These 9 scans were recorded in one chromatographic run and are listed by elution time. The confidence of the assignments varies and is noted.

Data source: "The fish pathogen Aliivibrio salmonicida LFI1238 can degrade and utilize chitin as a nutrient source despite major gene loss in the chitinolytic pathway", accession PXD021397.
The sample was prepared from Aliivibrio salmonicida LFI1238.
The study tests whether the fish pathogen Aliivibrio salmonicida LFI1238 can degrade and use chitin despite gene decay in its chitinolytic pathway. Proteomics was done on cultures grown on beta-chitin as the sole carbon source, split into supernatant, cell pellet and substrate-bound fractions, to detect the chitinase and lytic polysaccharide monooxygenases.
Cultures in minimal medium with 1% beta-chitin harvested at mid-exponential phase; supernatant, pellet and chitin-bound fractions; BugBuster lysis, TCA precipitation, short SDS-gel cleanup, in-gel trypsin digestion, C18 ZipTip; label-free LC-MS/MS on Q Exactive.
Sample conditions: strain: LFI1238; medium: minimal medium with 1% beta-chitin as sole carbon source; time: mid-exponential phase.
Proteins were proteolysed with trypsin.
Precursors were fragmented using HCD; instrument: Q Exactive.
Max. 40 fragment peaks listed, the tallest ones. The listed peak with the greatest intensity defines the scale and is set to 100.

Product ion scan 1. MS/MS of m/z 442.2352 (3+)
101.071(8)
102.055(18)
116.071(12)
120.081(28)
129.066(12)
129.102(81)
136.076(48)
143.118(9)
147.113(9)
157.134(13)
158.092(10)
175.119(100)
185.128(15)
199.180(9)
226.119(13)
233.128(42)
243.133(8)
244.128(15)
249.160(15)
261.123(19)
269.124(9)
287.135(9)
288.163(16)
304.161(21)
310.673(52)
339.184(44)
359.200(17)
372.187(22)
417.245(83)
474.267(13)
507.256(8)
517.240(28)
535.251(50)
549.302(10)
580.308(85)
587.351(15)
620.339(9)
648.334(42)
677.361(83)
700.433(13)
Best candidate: unassigned

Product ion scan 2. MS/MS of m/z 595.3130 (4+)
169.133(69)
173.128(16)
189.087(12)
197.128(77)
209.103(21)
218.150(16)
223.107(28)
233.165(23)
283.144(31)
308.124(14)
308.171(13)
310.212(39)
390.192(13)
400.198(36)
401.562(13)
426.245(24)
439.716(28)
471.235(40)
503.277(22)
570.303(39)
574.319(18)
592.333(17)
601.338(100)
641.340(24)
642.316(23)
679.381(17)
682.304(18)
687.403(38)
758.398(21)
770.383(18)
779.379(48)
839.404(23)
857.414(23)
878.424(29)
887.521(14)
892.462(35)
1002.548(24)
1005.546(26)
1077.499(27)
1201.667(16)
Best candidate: no peptide assigned
Several fragments fit a peptide of similar m/z: YVHAVAESYGVPVILHTDHAAK (4+, m/z 595.06): y_2 218.150, b_3 400.198, y_4 426.245, b_4 471.235, b_5 570.303, b_6 641.340, y_6 642.316, b_7 770.383, y_7 779.379, b_8 857.414, y_8 892.462, y_9 1005.546, b_10 1077.499, y_11 1201.667

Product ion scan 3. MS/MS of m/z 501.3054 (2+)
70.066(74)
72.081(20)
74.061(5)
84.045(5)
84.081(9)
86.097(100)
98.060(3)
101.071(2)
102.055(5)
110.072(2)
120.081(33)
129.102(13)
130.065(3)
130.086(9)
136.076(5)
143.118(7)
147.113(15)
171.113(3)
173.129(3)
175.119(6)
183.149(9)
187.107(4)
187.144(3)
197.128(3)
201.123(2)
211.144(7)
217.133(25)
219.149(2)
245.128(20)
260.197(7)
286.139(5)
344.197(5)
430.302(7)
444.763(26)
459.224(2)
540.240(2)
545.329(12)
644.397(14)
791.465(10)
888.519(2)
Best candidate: TISNNLVIK (uncertain)
Ion assignments:
y_1 +K 147.113
y_2 +I 260.197
y_1-H2O 129.102
y_1-NH3 130.086
b_2-H2O 197.128
a_1 74.061
a_2 187.144
immonium V 72.081
immonium K-NH3 84.081
immonium L/I 86.097

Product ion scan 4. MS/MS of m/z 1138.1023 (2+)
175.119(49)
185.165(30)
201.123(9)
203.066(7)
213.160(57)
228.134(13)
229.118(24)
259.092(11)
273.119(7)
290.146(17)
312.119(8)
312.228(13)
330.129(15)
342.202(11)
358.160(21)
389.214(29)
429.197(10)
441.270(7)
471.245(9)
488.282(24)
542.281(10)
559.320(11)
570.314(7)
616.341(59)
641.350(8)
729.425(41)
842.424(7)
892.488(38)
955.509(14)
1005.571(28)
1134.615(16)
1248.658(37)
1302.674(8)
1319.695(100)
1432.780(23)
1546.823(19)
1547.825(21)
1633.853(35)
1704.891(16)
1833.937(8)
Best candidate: unknown
Several fragments fit a peptide of similar m/z: VLVEEASNIANELYLGAVVDR (2+, m/z 1137.60): y_1 175.119, b_2 213.160, y_2 290.146, b_3 312.228, y_3 389.214, b_4 441.270, y_4 488.282, y_5 559.320, b_5 570.314, y_6 616.341, b_6 641.350, y_7 729.425, b_8 842.424, y_8 892.488, b_9 955.509, y_9 1005.571, y_10 1134.615, y_11 1248.658, y_12 1319.695, y_13 1432.780, y_14 1546.823, y_15 1633.853, y_16 1704.891, y_17 1833.937

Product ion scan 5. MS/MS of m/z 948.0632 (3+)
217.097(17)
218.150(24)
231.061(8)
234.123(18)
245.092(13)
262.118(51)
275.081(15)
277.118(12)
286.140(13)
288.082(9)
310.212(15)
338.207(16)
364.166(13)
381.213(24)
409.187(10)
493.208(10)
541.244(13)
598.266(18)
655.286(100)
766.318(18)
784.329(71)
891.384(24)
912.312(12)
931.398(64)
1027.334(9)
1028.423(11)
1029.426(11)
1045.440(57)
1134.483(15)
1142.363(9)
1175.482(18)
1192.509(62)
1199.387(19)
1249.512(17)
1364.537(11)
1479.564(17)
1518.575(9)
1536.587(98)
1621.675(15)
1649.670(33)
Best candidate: unknown

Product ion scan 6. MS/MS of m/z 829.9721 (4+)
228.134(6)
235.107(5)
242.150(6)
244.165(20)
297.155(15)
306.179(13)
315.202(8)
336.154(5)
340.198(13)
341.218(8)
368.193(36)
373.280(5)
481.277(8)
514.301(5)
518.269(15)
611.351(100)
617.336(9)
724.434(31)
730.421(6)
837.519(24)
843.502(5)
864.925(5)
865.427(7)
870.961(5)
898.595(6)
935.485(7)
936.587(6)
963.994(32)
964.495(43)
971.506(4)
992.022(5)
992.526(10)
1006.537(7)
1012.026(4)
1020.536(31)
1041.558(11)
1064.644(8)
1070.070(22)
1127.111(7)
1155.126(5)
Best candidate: none found

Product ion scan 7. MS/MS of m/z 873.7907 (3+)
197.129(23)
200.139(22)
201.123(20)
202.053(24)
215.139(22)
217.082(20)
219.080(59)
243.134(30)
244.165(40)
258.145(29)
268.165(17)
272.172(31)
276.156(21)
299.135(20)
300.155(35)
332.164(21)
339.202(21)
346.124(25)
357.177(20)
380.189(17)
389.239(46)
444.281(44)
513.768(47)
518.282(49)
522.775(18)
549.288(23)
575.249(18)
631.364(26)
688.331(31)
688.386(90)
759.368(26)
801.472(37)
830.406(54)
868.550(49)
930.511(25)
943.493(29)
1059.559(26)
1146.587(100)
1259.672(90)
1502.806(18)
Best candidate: not identified

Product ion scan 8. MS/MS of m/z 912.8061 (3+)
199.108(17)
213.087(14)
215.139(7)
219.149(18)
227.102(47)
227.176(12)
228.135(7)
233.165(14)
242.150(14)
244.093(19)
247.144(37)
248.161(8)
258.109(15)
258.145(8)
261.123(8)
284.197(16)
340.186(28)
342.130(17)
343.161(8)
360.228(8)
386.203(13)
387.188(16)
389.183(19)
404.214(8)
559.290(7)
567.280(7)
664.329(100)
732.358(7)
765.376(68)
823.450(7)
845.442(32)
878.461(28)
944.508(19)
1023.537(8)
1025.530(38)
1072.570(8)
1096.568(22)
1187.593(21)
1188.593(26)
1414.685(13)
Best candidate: unassigned

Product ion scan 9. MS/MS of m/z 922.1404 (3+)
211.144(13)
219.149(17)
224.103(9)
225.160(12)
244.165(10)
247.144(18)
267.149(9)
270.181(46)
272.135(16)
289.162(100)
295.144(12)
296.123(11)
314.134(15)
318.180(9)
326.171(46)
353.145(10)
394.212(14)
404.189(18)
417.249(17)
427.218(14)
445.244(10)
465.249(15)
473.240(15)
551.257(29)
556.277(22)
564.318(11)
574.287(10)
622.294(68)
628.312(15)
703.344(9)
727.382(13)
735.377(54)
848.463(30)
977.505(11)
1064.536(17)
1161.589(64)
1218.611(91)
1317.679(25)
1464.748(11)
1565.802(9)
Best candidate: no reliable match